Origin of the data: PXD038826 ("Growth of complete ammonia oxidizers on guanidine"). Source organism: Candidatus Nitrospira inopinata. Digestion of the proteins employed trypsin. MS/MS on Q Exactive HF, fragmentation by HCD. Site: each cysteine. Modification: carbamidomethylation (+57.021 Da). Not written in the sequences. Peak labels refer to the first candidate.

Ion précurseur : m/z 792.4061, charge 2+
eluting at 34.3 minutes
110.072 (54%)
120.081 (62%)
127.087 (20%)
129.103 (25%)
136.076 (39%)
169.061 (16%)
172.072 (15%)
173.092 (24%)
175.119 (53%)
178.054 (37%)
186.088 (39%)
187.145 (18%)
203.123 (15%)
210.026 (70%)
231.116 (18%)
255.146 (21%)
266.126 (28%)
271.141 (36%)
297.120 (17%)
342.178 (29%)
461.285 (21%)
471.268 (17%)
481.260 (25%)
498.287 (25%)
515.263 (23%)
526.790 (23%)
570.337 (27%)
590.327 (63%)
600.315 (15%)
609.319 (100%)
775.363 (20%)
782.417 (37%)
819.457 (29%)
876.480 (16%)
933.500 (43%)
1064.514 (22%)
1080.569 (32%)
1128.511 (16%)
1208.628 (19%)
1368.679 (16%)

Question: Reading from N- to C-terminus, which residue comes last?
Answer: Threonine (T)

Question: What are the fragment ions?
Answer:
| m/z | ion |
|---|---|
| 231.116 | b2 |
| 481.260 | b4 |
| 609.319 | b5 |
| 819.457 | b7 |
| 876.480 | b8 |
| 933.500 | b9 |
| 1080.569 | b10 |
| 1208.628 | b11 |
| 173.092 | y2-H2O |
| 203.123 | a2 |
| 600.315 | int PLGGFQ |
| 110.072 | H immonium |
| 120.081 | F immonium |

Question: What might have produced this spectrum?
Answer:
#1 VMIHQPLGGFQGQAT [0.99]